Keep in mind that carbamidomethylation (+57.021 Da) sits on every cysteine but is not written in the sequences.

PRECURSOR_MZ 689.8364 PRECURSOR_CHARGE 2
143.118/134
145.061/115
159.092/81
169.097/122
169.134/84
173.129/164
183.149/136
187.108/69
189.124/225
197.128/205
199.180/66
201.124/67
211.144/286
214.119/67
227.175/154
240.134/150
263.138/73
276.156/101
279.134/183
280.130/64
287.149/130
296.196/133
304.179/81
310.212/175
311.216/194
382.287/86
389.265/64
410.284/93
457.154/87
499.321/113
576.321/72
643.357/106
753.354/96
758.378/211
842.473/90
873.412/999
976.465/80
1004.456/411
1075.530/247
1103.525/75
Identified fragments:
- y2, 189.124
- y3, 276.156
- b2, 304.179
- b5, 643.357
- b6, 758.378
- b7, 873.412
- b8, 1004.456
- b9, 1103.525
- b2-NH3, 287.149
- a3, 389.265
- a9, 1075.530
- int. PEDD, 457.154
Best hit: FRLPEDDMVSGL
Estimated confidence: 99%
Modified residues: none
Elemental formula: C60H95N15O20S
Calculated mass: 1377.6599 Da
Explained intensity: 45%
Bonds covered: 7 of 11
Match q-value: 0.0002
Protein: NADH-cytochrome b5 reductase (MMYC01_202875, A0A175W9F5)
Protein positions: 119-130
Organism: Madurella mycetomatis

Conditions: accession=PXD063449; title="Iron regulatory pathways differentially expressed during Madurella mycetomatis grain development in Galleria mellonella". In terms of species, the sample is from Madurella mycetomatis. The sample: strain: MM55; material: mycelia; treatment: iron limitation; time: 7 days; medium: iron-deplete yeast nitrogen base with glucose and glutamine, pH 6.5; extract: SDS lysate, FASP tryptic digest. Digestion: trypsin. MS2 spectra: HCD, acquired on Q Exactive.